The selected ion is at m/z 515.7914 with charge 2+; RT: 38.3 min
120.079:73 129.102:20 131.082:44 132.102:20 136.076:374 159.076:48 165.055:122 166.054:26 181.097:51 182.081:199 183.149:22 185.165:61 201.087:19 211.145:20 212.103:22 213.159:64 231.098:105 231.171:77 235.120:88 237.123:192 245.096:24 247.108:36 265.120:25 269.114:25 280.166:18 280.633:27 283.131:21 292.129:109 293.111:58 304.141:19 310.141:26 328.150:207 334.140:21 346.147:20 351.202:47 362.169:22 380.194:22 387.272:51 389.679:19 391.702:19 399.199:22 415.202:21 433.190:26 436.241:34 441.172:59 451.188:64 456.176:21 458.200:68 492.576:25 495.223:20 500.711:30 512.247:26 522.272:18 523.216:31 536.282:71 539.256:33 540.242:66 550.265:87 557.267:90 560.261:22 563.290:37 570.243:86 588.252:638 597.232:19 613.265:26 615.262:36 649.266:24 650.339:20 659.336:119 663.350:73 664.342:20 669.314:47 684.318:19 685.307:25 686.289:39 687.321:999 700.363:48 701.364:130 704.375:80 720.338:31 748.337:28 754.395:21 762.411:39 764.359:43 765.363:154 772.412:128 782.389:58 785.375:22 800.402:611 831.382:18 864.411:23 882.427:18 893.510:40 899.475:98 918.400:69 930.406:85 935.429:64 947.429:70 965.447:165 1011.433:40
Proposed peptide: HPESHVLVL
ID confidence: 99%
Formula: C47H75N13O13
Calculated mass: 1029.5607 Da
Backbone bonds with an ion: 7 of 8
Protein's organism: Homo sapiens
Peak identities: {"132.102": "y1", "231.171": "y2", "893.510": "y8", "235.120": "b2", "451.188": "b4", "588.252": "b5", "687.321": "b6", "800.402": "b7", "899.475": "b8", "213.159": "y2-18", "346.147": "b3-18", "570.243": "b5-18", "669.314": "b6-18", "782.389": "b7-18", "391.702": "b7-18^2", "560.261": "a5", "772.412": "a7", "550.265": "int(PESHV)", "663.350": "int(PESHVL)"}

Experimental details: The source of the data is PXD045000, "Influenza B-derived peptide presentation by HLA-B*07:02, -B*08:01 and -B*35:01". This one is from Homo sapiens. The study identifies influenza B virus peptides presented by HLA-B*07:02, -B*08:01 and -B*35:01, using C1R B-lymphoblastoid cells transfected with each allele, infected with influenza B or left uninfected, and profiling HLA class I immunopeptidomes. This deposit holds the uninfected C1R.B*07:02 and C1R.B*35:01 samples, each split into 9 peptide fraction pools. Sample conditions: strain: C1R.B*35:01; material: B-lymphoblastoid cells; genotype: transfected with HLA-B*35:01; treatment: uninfected; extract: HLA class I peptides immunopurified with W6/32 antibody; fraction: pool 1. No protease digestion was performed before the peptides were measured. Source instrument: Q Exactive.